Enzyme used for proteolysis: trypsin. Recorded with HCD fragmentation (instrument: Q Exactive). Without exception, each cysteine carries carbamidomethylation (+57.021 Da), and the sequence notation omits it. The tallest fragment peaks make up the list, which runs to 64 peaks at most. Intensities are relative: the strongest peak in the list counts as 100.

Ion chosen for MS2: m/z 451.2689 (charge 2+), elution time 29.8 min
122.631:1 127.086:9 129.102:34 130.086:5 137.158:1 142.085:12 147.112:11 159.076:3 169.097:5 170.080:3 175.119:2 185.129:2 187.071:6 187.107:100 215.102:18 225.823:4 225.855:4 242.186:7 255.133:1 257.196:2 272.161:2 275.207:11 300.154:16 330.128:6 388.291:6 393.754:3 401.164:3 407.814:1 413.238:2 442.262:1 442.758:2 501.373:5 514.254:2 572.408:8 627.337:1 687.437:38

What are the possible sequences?
DVDALLKK
Confidence: 0.99

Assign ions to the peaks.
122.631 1 ?
127.086 9 ?
129.102 34 y1-H2O
130.086 5 y1-NH3
137.158 1 ?
142.085 12 ?
147.112 11 y1
159.076 3 internal-DA-CO
169.097 5 ?
170.080 3 ?
175.119 2 ?
185.129 2 internal-AL
187.071 6 internal-DA
187.107 100 a2
215.102 18 b2
225.823 4 ?
225.855 4 ?
242.186 7 internal-LK
255.133 1 ?
257.196 2 y2-H2O
272.161 2 ?
275.207 11 y2
300.154 16 internal-DAL
330.128 6 b3
388.291 6 y3
393.754 3 y7++
401.164 3 b4
407.814 1 ?
413.238 2 internal-DALL
442.262 1 precursor-H2O++
442.758 2 precursor-NH3++
501.373 5 y4
514.254 2 b5
572.408 8 y5
627.337 1 b6
687.437 38 y6

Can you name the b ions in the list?
b2, b3, b4, b5 and b6.

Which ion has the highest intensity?
That's a2 at m/z 187.107, in other words the first 2 residues (DV), charge 1+, minus CO.